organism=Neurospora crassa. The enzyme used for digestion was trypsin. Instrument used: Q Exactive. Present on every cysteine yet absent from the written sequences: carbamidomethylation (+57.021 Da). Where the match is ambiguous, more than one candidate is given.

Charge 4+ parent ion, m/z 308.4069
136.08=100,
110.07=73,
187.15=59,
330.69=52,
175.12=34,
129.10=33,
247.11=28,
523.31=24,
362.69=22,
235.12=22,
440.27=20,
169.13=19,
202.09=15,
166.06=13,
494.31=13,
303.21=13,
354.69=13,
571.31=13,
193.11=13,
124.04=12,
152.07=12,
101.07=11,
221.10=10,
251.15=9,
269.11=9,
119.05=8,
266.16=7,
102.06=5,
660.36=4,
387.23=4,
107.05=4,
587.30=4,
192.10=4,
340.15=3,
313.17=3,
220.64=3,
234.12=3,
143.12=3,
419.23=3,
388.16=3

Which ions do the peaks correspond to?
175.12 y1, 303.21 y2, 440.27 y3, 220.64 y3^2+, 587.30 y4, 362.69 y5^2+, 419.23 y6^2+, 523.31 y4-CH4SO, 330.69 y5-CH4SO^2+, 387.23 y6-CH4SO^2+, 102.06 a1, 110.07 Imm-H, 136.08 Imm-Y

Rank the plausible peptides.
- EYTIHM[+15.9949]HKR, confident

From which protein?
60s ribosomal protein (NCU08344, Q7RW15), residues 22 to 30.